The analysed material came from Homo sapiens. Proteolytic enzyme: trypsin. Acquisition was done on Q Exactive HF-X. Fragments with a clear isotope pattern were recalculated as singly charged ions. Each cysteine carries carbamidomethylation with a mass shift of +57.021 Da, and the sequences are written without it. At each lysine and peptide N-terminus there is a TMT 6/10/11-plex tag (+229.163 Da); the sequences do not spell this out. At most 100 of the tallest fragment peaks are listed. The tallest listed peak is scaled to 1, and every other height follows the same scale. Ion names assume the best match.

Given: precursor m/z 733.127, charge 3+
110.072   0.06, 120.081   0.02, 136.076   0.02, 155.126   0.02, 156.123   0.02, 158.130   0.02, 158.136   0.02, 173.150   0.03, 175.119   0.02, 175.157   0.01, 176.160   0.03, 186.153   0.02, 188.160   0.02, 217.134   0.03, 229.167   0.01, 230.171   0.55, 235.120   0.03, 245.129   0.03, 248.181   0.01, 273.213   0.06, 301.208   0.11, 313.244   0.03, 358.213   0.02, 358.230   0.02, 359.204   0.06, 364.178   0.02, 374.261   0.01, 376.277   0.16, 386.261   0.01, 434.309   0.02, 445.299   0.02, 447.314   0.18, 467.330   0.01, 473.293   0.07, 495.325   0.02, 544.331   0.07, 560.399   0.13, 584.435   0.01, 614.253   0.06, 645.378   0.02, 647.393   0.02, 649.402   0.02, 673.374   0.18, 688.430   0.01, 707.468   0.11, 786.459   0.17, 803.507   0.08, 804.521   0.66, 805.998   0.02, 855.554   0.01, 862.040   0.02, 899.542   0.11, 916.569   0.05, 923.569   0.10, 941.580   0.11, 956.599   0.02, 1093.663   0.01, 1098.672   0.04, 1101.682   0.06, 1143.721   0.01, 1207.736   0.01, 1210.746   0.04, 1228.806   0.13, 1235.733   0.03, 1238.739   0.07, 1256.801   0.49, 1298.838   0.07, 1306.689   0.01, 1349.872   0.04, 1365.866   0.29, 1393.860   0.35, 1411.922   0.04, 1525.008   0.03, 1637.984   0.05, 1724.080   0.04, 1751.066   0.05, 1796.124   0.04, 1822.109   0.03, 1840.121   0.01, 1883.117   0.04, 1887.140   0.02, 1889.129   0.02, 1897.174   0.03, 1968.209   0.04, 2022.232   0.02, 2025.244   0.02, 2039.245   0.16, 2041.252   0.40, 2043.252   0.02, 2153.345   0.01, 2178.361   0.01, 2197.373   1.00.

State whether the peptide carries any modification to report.
No modifications to list.

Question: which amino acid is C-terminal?
K, that is, lysine.

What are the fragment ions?
376.277 (y1 +K) | 447.314 (y2 +A) | 560.399 (y3 +L) | 707.468 (y4 +F) | 804.521 (y5 +P) | 941.580 (y6 +H) | 1298.838 (y7 +K) | 1411.922 (y8 +L) | 1525.008 (y9 +L) | 1796.124 (y12 +AAE) | 1897.174 (y13 +T) | 301.208 (b1 +A) | 473.293 (b3 +TA) | 544.331 (b4 +A) | 673.374 (b5 +E) | 786.459 (b6 +L) | 899.542 (b7 +L) | 1256.801 (b8 +K) | 1393.860 (b9 +H) | 1637.984 (b11 +PF) | 1751.066 (b12 +L) | 1822.109 (b13 +A) | 688.430 (b9-18(2+)) | 273.213 (a1) | 374.261 (a2) | 445.299 (a3) | 645.378 (a5) | 1228.806 (a8) | 1365.866 (a9) | 2197.373 (p) | 217.134 (internal PF-28) | 235.120 (internal HP) | 245.129 (internal PF) | 358.213 (internal PFL) | 467.330 (internal KH-28) | 495.325 (internal KH) | 584.435 (internal LLK) | 110.072 (immonium H) | 120.081 (immonium F) | 230.171 (cleaved tag)

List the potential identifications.
1. ATAAELLKHPFLAK 0.99

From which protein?
Serine/threonine-protein kinase PAK 4 (PAK4, O96013), residues 561 to 574.

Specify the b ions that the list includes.
b1, b3, b4, b5, b6, b7, b8, b9, b11, b12 and b13.

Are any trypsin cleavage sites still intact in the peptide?
Cleavage did not occur after K8; the total is 1.

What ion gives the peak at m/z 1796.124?
At m/z 1796.124 the ion is y12, which denotes the last 12 residues (AAELLKHPFLAK), charge 1+.